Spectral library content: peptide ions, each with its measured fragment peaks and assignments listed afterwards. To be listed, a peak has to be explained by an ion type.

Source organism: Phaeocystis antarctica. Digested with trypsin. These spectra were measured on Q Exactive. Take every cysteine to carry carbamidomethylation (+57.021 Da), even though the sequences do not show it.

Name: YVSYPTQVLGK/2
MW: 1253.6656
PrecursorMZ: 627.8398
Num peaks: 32
101.07 4 imm. Q
129.10 8 y(1)-H2O
130.09 4 y(1)-NH3
136.08 100 imm. Y
147.11 7 y(1)
171.11 2 int LG
181.10 1 int PT-H2O
185.16 5 int VL-CO
187.11 3 y(2)-NH3
199.11 3 int PT
204.13 6 y(2)
213.16 2 int VL
223.11 8 int SY-CO
228.13 3 int QV
235.14 75 a(2)
251.10 1 int SY
263.14 23 b(2)
309.15 5 int PTQ-H2O
317.22 6 y(3)
327.17 12 int PTQ
332.16 11 b(3)-H2O
350.17 7 b(3)
371.73 8 y(7)^2+
398.24 4 int QVLG
416.29 4 y(4)
426.23 11 int PTQV
539.32 5 int PTQVL
645.39 1 y(6)
724.43 1 y(7)-H2O
742.44 26 y(7)
905.50 4 y(8)
992.54 17 y(9)
Certainty: 0.99

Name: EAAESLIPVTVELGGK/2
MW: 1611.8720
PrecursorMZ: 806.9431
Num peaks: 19
129.10 28 y(1)-H2O
147.11 12 y(1)
173.09 13 a(2)
201.09 29 b(2)
228.13 5 int LGG
261.16 7 y(3)
270.11 11 int AES-H2O
272.12 6 b(3)
288.12 6 int AES
298.17 5 int PVT
374.24 5 y(4)
470.19 6 b(5)-H2O
503.28 6 y(5)
526.29 11 int PVTVE
583.27 6 b(6)-H2O
601.29 5 b(6)
703.40 12 y(7)
899.52 100 y(9)
1012.61 26 y(10)
Certainty: 0.98

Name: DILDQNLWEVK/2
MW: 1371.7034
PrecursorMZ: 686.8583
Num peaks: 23
101.07 10 imm. Q
102.06 7 imm. E
129.10 18 y(1)-H2O
130.09 9 y(1)-NH3
147.11 18 y(1)
159.09 11 imm. W
201.12 100 a(2)
228.13 8 int NL
229.12 40 b(2)
244.09 7 int DQ
246.18 13 y(2)
316.13 3 int WE
357.21 8 y(3)-H2O
358.14 3 int DQN
375.22 3 y(3)
471.22 3 int LDQN
561.30 9 y(4)
674.39 3 y(5)
788.42 4 y(6)
899.46 4 y(7)-NH3
916.48 4 y(7)
1031.52 16 y(8)
1144.59 9 y(9)
Certainty: 0.99